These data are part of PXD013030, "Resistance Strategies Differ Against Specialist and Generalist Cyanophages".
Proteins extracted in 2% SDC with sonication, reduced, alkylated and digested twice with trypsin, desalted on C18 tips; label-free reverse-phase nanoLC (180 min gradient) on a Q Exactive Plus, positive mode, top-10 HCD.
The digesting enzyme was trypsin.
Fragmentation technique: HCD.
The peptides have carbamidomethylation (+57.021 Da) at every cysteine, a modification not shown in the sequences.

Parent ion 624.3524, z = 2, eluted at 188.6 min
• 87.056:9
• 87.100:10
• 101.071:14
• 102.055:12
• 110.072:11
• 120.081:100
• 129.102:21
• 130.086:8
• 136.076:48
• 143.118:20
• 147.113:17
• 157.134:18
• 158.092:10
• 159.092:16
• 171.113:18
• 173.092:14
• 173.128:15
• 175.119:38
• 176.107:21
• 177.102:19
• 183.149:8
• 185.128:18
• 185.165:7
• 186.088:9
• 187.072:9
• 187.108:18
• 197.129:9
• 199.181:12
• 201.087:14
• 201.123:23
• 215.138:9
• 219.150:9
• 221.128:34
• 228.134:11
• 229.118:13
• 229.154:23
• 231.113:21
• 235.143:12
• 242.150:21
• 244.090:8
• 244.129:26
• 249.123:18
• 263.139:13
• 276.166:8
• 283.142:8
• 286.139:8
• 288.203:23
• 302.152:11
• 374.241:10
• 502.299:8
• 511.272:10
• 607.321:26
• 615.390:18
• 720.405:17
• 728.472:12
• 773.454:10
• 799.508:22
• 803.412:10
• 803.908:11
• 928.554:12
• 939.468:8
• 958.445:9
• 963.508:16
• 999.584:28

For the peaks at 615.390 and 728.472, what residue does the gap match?
The spacing comes out at 113.082. That corresponds to leucine or isoleucine (L/I), residue mass 113.084.

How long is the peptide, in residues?
11 residues.

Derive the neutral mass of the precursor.
1246.690 Da = 2 × (m/z − 1.00728).

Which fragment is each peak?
{"147.113": "y1 +K", "374.241": "y3 +NL", "502.299": "y4 +Q", "615.390": "y5 +L", "728.472": "y6 +L", "799.508": "y7 +A", "928.554": "y8 +E", "999.584": "y9 +A", "249.123": "b2 +FT", "129.102": "y1-H2O", "130.086": "y1-NH3", "231.113": "b2-H2O", "302.152": "b3-H2O", "221.128": "a2", "87.056": "imm. N", "101.071": "imm. Q", "102.055": "imm. E", "120.081": "imm. F"}

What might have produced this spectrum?
1. FTAEALLQNLK 99%

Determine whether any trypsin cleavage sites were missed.
No site was missed.

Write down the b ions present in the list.
b2.

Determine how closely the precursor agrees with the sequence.
The m/z calculates to 624.3533, so the error is -1.5 ppm.